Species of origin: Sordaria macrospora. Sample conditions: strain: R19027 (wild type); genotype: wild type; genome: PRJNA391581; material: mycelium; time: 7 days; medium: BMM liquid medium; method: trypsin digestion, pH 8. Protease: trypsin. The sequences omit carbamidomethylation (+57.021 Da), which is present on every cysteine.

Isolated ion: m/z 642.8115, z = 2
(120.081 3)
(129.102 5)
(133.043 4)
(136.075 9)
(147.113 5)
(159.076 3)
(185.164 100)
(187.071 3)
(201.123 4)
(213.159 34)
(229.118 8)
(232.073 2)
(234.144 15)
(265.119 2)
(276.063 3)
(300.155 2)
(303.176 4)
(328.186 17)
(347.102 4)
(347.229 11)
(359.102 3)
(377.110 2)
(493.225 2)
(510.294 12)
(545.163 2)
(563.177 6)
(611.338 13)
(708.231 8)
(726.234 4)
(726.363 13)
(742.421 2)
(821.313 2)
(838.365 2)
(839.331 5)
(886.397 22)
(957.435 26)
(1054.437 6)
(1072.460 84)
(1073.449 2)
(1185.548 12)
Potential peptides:
#1 VLDACDTYLSK - 99%
Protein match: Calcium-transporting ATPase (SMACR_04567, A0A8S8ZYV1) | Observed mass: 1283.608 Da | Order not shown by the fragments: none
Peak identities:
  129.102 y1-18
  133.043 imm. C(cam)
  136.075 imm. Y
  147.113 y1
  159.076 internal DA-28
  185.164 a2
  187.071 internal DA
  201.123 internal LS
  213.159 b2
  229.118 internal LD
  232.073 internal AC
  234.144 y2
  265.119 internal TY
  276.063 internal CD
  300.155 internal LDA
  328.186 b3
  347.102 internal DAC
  347.229 y3
  359.102 internal CDT-18
  377.110 internal CDT
  510.294 y4
  611.338 y5
  726.363 y6
  886.397 y7
  957.435 y8
  1072.460 y9
  1185.548 y10